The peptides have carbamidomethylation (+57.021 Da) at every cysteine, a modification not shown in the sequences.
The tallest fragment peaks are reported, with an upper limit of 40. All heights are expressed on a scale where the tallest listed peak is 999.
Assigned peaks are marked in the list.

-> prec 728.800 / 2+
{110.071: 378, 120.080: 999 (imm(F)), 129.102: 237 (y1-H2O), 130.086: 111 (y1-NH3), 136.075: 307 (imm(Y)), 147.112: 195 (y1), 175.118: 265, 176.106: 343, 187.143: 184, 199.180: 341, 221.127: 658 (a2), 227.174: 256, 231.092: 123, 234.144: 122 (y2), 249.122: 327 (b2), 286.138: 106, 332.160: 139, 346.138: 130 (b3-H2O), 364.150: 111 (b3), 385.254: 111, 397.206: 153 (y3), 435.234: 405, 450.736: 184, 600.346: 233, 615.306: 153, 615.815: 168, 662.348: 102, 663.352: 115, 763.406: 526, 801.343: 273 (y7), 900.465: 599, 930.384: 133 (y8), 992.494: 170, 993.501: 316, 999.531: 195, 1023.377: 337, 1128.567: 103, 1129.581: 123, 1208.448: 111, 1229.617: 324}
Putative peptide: FTDYEGESMYSK
Estimated confidence: near certain
Modifications: none
Monoisotopic mass: 1455.5864 Da
Share of listed intensity explained: 37%
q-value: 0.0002

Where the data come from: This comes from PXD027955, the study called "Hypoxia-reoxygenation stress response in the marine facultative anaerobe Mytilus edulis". The biological source of the sample is Mytilus edulis. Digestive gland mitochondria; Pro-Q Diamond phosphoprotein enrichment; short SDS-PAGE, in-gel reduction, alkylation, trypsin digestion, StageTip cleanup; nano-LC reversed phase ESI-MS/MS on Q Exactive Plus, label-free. Recorded for this sample: material: digestive gland mitochondria; extract: phosphoprotein enrichment; treatment: hypoxia-reoxygenation (10 min anoxia, 15 min reoxygenation). The protease used was trypsin.